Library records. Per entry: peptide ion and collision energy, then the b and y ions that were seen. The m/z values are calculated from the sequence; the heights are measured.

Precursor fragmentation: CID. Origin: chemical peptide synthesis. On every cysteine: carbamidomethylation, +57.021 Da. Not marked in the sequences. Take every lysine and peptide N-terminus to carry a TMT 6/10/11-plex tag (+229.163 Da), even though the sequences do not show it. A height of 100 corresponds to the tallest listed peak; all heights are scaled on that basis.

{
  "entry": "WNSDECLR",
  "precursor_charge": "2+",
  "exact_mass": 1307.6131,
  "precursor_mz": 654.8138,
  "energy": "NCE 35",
  "mz_values": [732.351, 577.276, 861.394, 893.378, 448.234, 1134.509, 1021.425, 416.250, 530.292, 779.335, 617.324, 692.303, 288.203, 346.655],
  "intensity_values": [100, 99, 24, 20, 19, 17, 15, 9, 8, 8, 6, 3, 2, 1],
  "label": ["b4", "y4", "b5", "y7", "y3", "b7", "b6", "b1", "b2", "y6", "b3", "y5", "y2", "y5^2"]
}

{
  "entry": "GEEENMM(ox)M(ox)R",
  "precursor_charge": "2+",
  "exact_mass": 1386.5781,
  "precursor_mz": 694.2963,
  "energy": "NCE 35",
  "mz_values": [674.319, 545.277, 416.234, 919.403, 788.362, 714.273, 1066.438, 843.316, 600.230, 972.358, 1213.474, 287.192, 1101.401, 551.204, 322.154, 469.190],
  "intensity_values": [100, 75, 55, 55, 51, 37, 35, 29, 24, 24, 12, 10, 8, 6, 4, 2],
  "label": ["b4", "b3", "b2", "b6", "b5", "y5", "b7", "y6", "y4", "y7", "b8", "b1", "y8", "y8^2", "y2", "y3"]
}

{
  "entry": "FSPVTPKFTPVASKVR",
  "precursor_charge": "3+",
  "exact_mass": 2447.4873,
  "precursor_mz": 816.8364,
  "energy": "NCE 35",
  "mz_values": [944.593, 681.913, 1036.635, 617.379, 780.963, 1137.695, 1086.683, 1215.750, 561.323, 796.008, 866.016, 1088.161, 844.535, 377.239, 789.514, 858.492, 993.119, 1233.752, 493.321, 761.440, 1362.819, 543.845, 608.379, 718.477, 830.497, 1591.010],
  "intensity_values": [100, 48, 33, 32, 24, 22, 20, 12, 10, 10, 10, 7, 6, 5, 3, 3, 3, 3, 2, 2, 2, 1, 1, 1, 1, 1],
  "label": ["y13^2", "b8^2", "y15^2", "y9^2", "b10^2", "b15^2", "y8", "b7", "b3", "y10^2", "b12^2", "b14^2", "y11^2", "b1", "y5", "b6", "y14^2", "y9", "y7^2", "b5", "b8", "y8^2", "b7^2", "y4", "b11^2", "y10"]
}

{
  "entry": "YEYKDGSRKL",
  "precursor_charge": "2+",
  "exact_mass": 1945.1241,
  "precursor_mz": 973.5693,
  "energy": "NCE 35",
  "mz_values": [789.514, 1157.624, 908.022, 712.935, 729.393, 522.276, 1424.863, 777.456, 904.541, 1042.597, 489.360, 1457.779, 1553.905, 393.234, 631.403, 645.461, 685.339, 732.493, 1214.646, 1261.799, 1301.678],
  "intensity_values": [100, 100, 19, 17, 9, 6, 6, 5, 5, 4, 3, 3, 3, 2, 2, 2, 2, 2, 2, 2, 2],
  "label": ["y5", "b5", "b9^2", "y8^2", "b8^2", "b2", "y8", "y9^2", "y6", "b4", "y2", "b8", "y9", "b1", "y7^2", "y3", "b3", "y4", "b6", "y7", "b7"]
}

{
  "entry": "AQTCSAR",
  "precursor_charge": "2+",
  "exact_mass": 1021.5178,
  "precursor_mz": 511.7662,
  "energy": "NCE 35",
  "mz_values": [493.219, 848.413, 530.314, 690.344, 777.376, 175.119, 301.207, 429.266, 722.325, 333.188, 594.266, 246.156],
  "intensity_values": [100, 55, 41, 41, 32, 24, 19, 19, 14, 13, 12, 2],
  "label": ["y4", "b6", "b3", "b4", "b5", "y1", "b1", "b2", "y6", "y3", "y5", "y2"]
}

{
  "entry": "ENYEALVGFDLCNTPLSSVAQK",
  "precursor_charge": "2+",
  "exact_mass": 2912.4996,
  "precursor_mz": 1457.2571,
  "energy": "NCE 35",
  "mz_values": [1048.551, 949.483, 1058.641, 1865.963, 836.399, 765.362, 1367.668, 1546.846, 1252.641, 1661.873, 636.319, 848.504, 1105.573, 1433.762, 1159.688, 575.371, 1273.731, 1855.873, 1965.031, 504.334, 761.472, 1754.826, 1480.752, 1808.941, 1221.133, 1278.154, 1640.783, 773.927, 473.256, 674.440, 1075.080, 1139.601, 1039.561, 831.440, 904.974, 933.485, 961.588, 717.385, 983.019],
  "intensity_values": [100, 94, 89, 89, 86, 73, 67, 62, 41, 35, 29, 29, 29, 27, 26, 24, 24, 24, 24, 20, 18, 18, 13, 12, 11, 11, 11, 10, 8, 8, 5, 5, 4, 3, 3, 3, 3, 2, 2],
  "label": ["b7", "b6", "y8", "y15", "b5", "b4", "b10", "y12", "b9", "y13", "b3", "y6", "b8", "y11", "y9", "y3", "y10", "b14", "y16", "y2", "y5", "b13", "b11", "y14", "y20^2", "y21^2", "b12", "y12^2", "b2", "y4", "y18^2", "y19^2", "y17^2", "y13^2", "y14^2", "y15^2", "y7", "y11^2", "y16^2"]
}

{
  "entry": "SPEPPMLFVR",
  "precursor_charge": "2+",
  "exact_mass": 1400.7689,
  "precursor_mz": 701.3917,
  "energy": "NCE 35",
  "mz_values": [859.486, 1085.581, 543.298, 317.202, 868.444, 981.528, 1128.596, 1227.665, 430.247, 640.350, 665.380, 762.433, 534.340, 414.255, 421.256, 988.528, 381.720],
  "intensity_values": [100, 70, 55, 31, 15, 13, 9, 9, 8, 8, 4, 4, 3, 2, 2, 2, 1],
  "label": ["y7", "y9", "b3", "b1", "b6", "b7", "b8", "b9", "y7^2", "b4", "y5", "y6", "y4", "b2", "y3", "y8", "y6^2"]
}

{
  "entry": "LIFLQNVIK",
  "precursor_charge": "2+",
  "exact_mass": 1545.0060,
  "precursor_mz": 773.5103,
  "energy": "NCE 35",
  "mz_values": [1203.766, 702.471, 376.276, 456.338, 716.491, 1057.661, 1170.745, 1090.682, 489.360, 830.530, 343.254, 943.614, 603.407, 958.592, 588.428, 545.845, 844.549, 602.387, 472.311],
  "intensity_values": [100, 91, 89, 85, 80, 75, 74, 66, 55, 54, 52, 48, 40, 40, 37, 20, 20, 12, 11],
  "label": ["y8", "y4", "y1", "b2", "b4", "b7", "b8", "y7", "y2", "y5", "b1", "y6", "b3", "b6", "y3", "y7^2", "b5", "y8^2", "y6^2"]
}

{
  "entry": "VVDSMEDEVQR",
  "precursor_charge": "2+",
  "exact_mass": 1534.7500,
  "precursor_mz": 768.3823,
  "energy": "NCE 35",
  "mz_values": [543.334, 993.431, 531.289, 1005.476, 1207.526, 1134.519, 329.239, 890.449, 402.246, 1108.458, 646.315, 428.307, 1233.587, 1361.646, 630.366, 761.406, 906.399, 604.267, 775.358, 303.178],
  "intensity_values": [100, 97, 80, 76, 32, 27, 21, 21, 19, 19, 15, 14, 11, 11, 8, 5, 5, 3, 3, 2],
  "label": ["b3", "y8", "y4", "b7", "y10", "b8", "b1", "b6", "y3", "y9", "y5", "b2", "b9", "b10", "b4", "b5", "y7", "y10^2", "y6", "y2"]
}

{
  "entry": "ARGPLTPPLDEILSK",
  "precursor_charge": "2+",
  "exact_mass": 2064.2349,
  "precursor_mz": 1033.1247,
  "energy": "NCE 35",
  "mz_values": [1247.731, 818.518, 1240.735, 463.308, 933.545, 825.514, 576.392, 689.476, 1602.942, 1608.941, 376.276, 1376.774, 1489.858, 457.308, 624.369, 1341.783, 688.890, 724.467, 1143.682, 1689.974, 801.974, 1132.704, 1551.920, 745.432, 883.025, 845.490, 514.330, 922.567, 1046.630, 1454.867, 566.856, 671.395],
  "intensity_values": [100, 84, 61, 23, 22, 21, 19, 18, 16, 15, 14, 14, 11, 10, 10, 10, 9, 9, 8, 8, 7, 7, 7, 6, 6, 4, 2, 2, 2, 2, 1, 1],
  "label": ["b10", "y5", "y9", "y2", "y6", "b6", "y3", "y4", "b13", "y13", "y1", "b11", "b12", "b2", "b10^2", "y10", "b11^2", "b5", "y8", "b14", "b13^2", "b9", "y12", "b12^2", "y14^2", "b14^2", "b3", "b7", "y7", "y11", "b9^2", "y10^2"]
}

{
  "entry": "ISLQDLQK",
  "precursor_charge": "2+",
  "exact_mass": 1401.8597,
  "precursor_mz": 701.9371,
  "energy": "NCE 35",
  "mz_values": [786.456, 617.418, 1060.620, 376.276, 343.254, 732.445, 860.504, 671.429, 1027.599, 430.286, 504.334, 973.588, 543.370, 899.540, 487.298],
  "intensity_values": [100, 99, 57, 23, 22, 22, 21, 19, 17, 16, 16, 15, 14, 12, 3],
  "label": ["b5", "y3", "y7", "y1", "b1", "y4", "y5", "b4", "b7", "b2", "y2", "y6", "b3", "b6", "y6^2"]
}